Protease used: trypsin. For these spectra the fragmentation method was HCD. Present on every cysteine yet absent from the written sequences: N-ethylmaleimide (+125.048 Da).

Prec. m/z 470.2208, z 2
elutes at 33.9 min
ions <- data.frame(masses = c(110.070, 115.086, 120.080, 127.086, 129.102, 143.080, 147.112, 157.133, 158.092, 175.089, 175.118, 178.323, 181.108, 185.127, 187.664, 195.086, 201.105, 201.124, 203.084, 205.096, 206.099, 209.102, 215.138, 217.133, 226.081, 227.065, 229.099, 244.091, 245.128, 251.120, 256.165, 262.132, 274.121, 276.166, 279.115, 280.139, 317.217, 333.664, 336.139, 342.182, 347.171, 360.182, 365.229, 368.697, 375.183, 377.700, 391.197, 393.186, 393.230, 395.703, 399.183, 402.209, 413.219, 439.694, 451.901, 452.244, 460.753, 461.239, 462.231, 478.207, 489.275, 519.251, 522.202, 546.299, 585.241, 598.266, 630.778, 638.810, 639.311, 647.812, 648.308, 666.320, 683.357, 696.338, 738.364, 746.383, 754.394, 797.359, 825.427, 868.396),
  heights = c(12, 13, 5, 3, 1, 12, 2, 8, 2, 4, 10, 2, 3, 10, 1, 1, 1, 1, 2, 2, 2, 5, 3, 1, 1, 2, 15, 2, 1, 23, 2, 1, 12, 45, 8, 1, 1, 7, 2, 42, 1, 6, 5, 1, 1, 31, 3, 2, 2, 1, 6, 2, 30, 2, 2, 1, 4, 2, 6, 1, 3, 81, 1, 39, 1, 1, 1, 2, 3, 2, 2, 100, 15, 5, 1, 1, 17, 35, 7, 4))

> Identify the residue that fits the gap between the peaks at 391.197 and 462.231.
Delta = 71.034; match: alanine (A) (residue mass 71.037).

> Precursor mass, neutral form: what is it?
M = (m/z − 1.00728) × 2 = 938.427 Da.

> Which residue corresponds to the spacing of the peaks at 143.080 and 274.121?
Peak-to-peak difference 131.041; matches methionine (M), residue mass 131.040.

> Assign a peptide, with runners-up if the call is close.
AAMFGADTR
ID confidence: firm
Could also be: none

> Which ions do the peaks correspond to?
y1 (175.118), y2 (276.166), y3 (391.197), y4 (462.231), y5 (519.251), y6 (666.320), y6 2+ (333.664), y7 (797.359), y7 2+ (399.183), y8 (868.396), b2 (143.080), b3 (274.121), b5 (478.207), y1-NH3 (158.092), y5-H2O 2+ (251.120), y6-H2O (648.308), a2 (115.086), internal AM-CO (175.089), internal AM (203.084), internal FG (205.096), internal GAD (244.091), internal MF (279.115), internal MFG (336.139), Imm-F (120.080)

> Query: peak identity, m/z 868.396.
The annotation at m/z 868.396 is y8, which stands for the last 8 residues (AMFGADTR), charge 1+.

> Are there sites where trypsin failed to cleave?
Missed cleavages: none.

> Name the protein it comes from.
RHTO0S01e11716g1_1 (RHTO0S_01e11716g, A0A061AMR5, Rhodotorula toruloides), residues 203 to 211; number of other genes with the same peptide: 1.

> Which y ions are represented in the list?
y1, y2, y3, y4, y5, y6, y7 and y8.